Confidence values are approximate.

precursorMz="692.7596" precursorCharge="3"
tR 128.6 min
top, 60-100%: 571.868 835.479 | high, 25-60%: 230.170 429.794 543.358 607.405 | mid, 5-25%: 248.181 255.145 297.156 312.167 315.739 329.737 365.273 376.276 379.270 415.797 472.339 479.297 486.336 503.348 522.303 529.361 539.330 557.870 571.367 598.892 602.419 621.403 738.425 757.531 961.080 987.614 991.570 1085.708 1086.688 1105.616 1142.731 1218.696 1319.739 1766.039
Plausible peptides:
- [TMT6plex]-AK[TMT6plex]VTLNGVPAQPLGPR	0.99
Modified residues: a TMT 6/10/11-plex tag on the N-terminus and a TMT 6/10/11-plex tag on K2
Intensity explained: 73%
Bonds covered: 9 of 15
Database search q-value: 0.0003
Protein: Intercellular adhesion molecule 1 (ICAM1, P05362)
Fragment assignments: 835.479 -> y(8), 571.868 -> b(7) 2+, 543.358 -> b(6) 2+, 429.794 -> b(4) 2+, 230.170 -> intact tag, 621.403 -> b(8) 2+, 539.330 -> y(5), 486.336 -> b(5) 2+, 297.156 -> int PAQ, 312.167 -> y(3)-NH3, 1105.616 -> y(11), 991.570 -> y(10), 522.303 -> y(5)-NH3, 379.270 -> b(3) 2+, 1218.696 -> y(12), 1142.731 -> b(7), 738.425 -> y(7), 255.145 -> y(2)-NH3, 1319.739 -> y(13), 329.737 -> b(2) 2+, 1085.708 -> b(6), 757.531 -> b(3)

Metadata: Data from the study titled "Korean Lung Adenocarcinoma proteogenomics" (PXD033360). organism=Homo sapiens. Sample conditions: material: lung tissue; clinical group: never-smoker lung adenocarcinoma without EGFR or ALK alteration; extract: tryptic peptides, high-pH reversed-phase fraction, global proteome; fraction: 23. Digest: trypsin. Fragmentation was carried out by HCD, with Q Exactive as the instrument.